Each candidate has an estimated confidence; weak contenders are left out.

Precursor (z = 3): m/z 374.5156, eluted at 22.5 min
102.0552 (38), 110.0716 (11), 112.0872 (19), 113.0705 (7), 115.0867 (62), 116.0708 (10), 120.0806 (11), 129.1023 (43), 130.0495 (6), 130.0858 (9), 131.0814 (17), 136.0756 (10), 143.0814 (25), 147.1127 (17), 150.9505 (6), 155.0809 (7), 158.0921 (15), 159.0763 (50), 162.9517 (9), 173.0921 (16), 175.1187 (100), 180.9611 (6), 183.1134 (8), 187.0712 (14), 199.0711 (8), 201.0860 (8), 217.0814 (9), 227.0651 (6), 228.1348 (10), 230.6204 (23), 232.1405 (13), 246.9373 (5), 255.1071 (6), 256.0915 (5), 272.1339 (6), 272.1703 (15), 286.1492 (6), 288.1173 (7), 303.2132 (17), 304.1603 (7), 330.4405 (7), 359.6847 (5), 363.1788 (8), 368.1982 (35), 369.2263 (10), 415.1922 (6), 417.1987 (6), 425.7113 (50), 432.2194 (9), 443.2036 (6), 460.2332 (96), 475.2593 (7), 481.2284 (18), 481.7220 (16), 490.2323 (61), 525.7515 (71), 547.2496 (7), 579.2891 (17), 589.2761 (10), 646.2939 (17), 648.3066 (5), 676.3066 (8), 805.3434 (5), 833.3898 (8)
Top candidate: AAEDRFQER
Confidence: 99%
Close rivals: none
Molecular formula: C46H72N16O17
Calculated mass: 1120.5261 Da
Intensity explained: 53%
Cleavages seen: 8 of 8
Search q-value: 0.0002
Order not shown by the fragments: none
Peaks accounted for: y1 175.1187 | y2 304.1603 | y3 432.2194 | y4 579.2891 | y5++ 368.1982 | y6++ 425.7113 | y7++ 490.2323 | y8++ 525.7515 | b2 143.0814 | y1-NH3 158.0921 | y2-H2O 286.1492 | y3-NH3 415.1922 | y5-NH3++ 359.6847 | y6-NH3 833.3898 | y6-NH3++ 417.1987 | y7-H2O++ 481.2284 | y7-NH3++ 481.7220 | a2 115.0867 | internal AE-CO 173.0921 | internal AE 201.0860 | internal DR 272.1339 | Imm-E 102.0552 | Imm-R-NH3 112.0872 | Imm-F 120.0806

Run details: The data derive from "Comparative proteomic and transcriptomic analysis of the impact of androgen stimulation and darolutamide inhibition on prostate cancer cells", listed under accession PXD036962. The material is from Homo sapiens. Experimental condition: strain: VCaP; material: prostate cancer cell line. Proteolytic enzyme: trypsin. Note that the data were acquired on Q Exactive Plus with HCD fragmentation.